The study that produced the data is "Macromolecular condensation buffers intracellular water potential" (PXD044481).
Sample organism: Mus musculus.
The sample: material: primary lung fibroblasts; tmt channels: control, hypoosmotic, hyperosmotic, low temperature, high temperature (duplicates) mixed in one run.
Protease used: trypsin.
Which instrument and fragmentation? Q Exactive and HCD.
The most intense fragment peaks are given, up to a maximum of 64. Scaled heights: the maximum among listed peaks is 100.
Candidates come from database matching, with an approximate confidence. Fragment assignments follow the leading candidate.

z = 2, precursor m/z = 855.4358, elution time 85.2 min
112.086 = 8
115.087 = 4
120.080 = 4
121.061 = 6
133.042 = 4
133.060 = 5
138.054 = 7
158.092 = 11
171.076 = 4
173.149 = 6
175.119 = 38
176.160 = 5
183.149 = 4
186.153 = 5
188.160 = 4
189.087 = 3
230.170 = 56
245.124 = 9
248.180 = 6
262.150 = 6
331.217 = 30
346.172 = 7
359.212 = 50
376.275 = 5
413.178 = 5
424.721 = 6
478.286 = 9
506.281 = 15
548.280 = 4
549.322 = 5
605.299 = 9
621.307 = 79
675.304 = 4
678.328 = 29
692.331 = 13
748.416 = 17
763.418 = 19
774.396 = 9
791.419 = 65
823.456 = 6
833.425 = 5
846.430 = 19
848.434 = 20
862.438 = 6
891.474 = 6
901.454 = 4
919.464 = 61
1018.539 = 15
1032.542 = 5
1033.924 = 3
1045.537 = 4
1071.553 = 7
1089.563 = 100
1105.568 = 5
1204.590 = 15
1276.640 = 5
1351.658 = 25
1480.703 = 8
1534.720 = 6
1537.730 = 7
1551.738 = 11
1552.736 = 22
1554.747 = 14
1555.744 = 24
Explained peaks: immonium R-NH3 = 112.086, immonium F = 120.080, y1-NH3 = 158.092, internal-TS-H2O = 171.076, y1 = 175.119, internal-TS = 189.087, intact tag = 230.170, y2-NH3 = 245.124, y2 = 262.150, a1 = 331.217, y3-NH3 = 346.172, b1 = 359.212, a2 = 478.286, b2 = 506.281, y6 = 548.280, y7 = 605.299, b3 = 621.307, y8-NH3 = 675.304, b4 = 678.328, y8 = 692.331, a5 = 763.418, b5 = 791.419, p-H2O²⁺ = 846.430, b6 = 848.434, y10 = 862.438, a7 = 891.474, b7-H2O = 901.454, b7 = 919.464, b8 = 1018.539, y12 = 1032.542, y13-H2O = 1071.553, y13 = 1089.563, b9 = 1105.568, y14 = 1204.590, b12 = 1276.640, y15 = 1351.658
Peptide matches: {"(tmt)-EFDGIGAVSGGGATSR": 0.99}
Calculated monoisotopic mass: 1708.8583 Da | Share of listed intensity explained: 78% | Taxon: Mus musculus | Observed mass: 1708.857 Da | Order taken from the database: A13-T14